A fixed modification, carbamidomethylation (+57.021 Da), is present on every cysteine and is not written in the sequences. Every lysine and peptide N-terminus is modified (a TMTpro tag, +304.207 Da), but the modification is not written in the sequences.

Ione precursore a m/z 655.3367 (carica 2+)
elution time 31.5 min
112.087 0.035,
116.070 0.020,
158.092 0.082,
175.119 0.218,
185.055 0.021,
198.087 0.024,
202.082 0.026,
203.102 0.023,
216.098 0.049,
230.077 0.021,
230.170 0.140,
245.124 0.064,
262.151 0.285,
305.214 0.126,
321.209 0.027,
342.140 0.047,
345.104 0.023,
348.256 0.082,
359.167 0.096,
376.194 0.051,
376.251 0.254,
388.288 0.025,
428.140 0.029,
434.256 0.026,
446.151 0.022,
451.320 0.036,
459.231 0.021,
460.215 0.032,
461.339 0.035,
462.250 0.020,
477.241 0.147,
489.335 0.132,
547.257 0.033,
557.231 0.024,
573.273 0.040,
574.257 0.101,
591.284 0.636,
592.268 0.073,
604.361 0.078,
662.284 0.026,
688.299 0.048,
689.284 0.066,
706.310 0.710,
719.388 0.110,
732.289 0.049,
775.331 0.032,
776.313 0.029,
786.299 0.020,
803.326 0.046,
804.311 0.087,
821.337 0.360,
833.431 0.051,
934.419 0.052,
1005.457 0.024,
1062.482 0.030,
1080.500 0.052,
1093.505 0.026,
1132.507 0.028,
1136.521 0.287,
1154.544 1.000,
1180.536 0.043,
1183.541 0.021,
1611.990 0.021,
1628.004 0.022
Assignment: AIN(deam)DNTNSR
Probability correct: 99%
PTMs: deamidation on N3
Explained intensity: 65%
Bonds covered: 8 of 8
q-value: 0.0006
Precursor neutral mass: 1308.659 Da
Peak annotations: R-NH3 immonium = 112.087, y1-NH3 = 158.092, y1 = 175.119, internal NT-H2O = 198.087, internal NS = 202.082, internal NT = 216.098, internal DN = 230.077, y2-NH3 = 245.124, y2 = 262.151, whole tag = 305.214, internal N(deam)DN = 345.104, a1 = 348.256, y3-NH3 = 359.167, y3 = 376.194, b1 = 376.251, internal N(deam)DNT = 446.151, y4-H2O = 459.231, y4-NH3 = 460.215, a2 = 461.339, y4 = 477.241, b2 = 489.335, y5-H2O = 573.273, y5-NH3 = 574.257, y5 = 591.284, b3 = 604.361, y6-H2O = 688.299, y6-NH3 = 689.284, y6 = 706.310, b4 = 719.388, y7-H2O = 803.326, y7-NH3 = 804.311, y7 = 821.337, b5 = 833.431, y8 = 934.419

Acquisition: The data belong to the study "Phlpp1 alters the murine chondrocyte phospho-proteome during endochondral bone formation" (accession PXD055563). Taxon: Mus musculus. Sample details: material: chondrocytes; extract: total protein (unenriched); fraction: 02. Enzyme used for proteolysis: trypsin. These spectra were measured on Orbitrap Fusion Lumos.